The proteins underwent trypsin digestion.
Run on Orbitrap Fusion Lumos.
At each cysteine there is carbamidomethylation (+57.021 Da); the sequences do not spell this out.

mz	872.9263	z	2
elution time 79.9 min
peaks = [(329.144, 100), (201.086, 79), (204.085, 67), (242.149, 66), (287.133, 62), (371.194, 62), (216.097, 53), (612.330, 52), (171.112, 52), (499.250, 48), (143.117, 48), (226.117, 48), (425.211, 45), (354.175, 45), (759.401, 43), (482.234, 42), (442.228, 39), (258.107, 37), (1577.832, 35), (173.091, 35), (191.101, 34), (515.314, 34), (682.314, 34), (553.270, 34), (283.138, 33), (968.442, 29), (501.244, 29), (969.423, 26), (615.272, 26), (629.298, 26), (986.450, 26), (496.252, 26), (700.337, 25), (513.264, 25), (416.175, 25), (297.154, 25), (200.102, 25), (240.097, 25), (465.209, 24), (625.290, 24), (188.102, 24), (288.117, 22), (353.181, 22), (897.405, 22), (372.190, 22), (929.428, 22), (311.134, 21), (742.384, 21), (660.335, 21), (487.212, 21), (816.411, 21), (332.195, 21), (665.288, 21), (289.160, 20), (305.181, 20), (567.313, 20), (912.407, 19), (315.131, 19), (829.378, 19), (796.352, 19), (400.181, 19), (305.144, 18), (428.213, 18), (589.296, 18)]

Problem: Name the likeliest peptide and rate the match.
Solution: AVAEQLFGPQAQAENTA
Confidence in the match: 0.99
Next best: none in contention

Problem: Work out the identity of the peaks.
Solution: {"y(2)": 191.101, "y(3)": 305.144, "y(9)": 929.428, "y(10)": 986.450, "b(2)": 171.112, "b(3)": 242.149, "b(4)": 371.194, "b(5)": 499.250, "b(6)": 612.330, "b(7)": 759.401, "y(2)-H2O": 173.091, "y(3)-H2O": 287.133, "y(3)-NH3": 288.117, "y(4)-H2O": 416.175, "y(5)-H2O": 487.212, "y(6)-H2O": 615.272, "y(9)-NH3": 912.407, "y(10)-H2O": 968.442, "y(10)-NH3": 969.423, "b(4)-H2O": 353.181, "a(2)": 143.117, "int. NT-CO": 188.102, "int. QA": 200.102, "int. AE": 201.086, "int. NT": 216.097, "int. PQ": 226.117, "int. EQ-H2O": 240.097, "int. EQ": 258.107, "int. GPQ": 283.138, "int. PQA": 297.154, "int. AEQ-H2O": 311.134, "int. AEN": 315.131, "int. AEQ": 329.144, "int. GPQA": 354.175, "int. AQAE": 400.181, "int. PQAQ": 425.211, "int. VAEQ": 428.213, "int. AEQL": 442.228, "int. PQAQA": 496.252, "int. PQAQAE": 625.290}

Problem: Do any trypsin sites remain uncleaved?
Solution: No site was missed.